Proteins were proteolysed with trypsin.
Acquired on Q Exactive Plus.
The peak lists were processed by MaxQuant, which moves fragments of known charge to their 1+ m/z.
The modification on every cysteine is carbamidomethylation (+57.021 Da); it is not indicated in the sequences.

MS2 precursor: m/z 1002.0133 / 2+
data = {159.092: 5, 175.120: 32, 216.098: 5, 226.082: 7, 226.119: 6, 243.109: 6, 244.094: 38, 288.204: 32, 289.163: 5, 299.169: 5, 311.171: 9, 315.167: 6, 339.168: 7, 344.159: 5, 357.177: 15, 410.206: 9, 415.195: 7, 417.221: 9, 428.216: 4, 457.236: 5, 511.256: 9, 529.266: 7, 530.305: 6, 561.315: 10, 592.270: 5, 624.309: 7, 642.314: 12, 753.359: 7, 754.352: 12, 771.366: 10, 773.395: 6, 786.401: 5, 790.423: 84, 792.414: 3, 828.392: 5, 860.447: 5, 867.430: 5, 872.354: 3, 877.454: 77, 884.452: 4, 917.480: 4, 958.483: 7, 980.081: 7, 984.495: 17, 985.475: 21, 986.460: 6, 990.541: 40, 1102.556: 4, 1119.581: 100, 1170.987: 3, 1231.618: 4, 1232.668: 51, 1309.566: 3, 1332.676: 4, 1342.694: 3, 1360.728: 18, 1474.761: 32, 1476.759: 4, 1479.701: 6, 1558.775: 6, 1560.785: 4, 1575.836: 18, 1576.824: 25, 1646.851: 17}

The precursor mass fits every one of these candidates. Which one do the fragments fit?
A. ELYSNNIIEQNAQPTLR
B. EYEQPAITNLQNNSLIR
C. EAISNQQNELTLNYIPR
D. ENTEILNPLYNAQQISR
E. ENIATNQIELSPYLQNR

Choice E, ENIATNQIELSPYLQNR.

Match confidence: 99%
Explained peaks:
175.12,y1
216.10,a2
226.08,b2-H2O
243.11,internal NQ
244.09,b2
289.16,y2
339.17,b3-H2O
344.16,internal TNQ
357.18,b3
410.21,b4-H2O
415.20,internal ATNQ
417.22,y3
428.22,b4
511.26,b5-H2O
529.27,b5
530.31,y4
753.36,b7-H2O
771.37,b7
773.40,y6-NH3
790.42,y6
867.43,b8-NH3
877.45,y7
884.45,b8
990.54,y8
1102.56,y9-NH3
1119.58,y9
1232.67,y10
1360.73,y11
1474.76,y12
1646.85,y14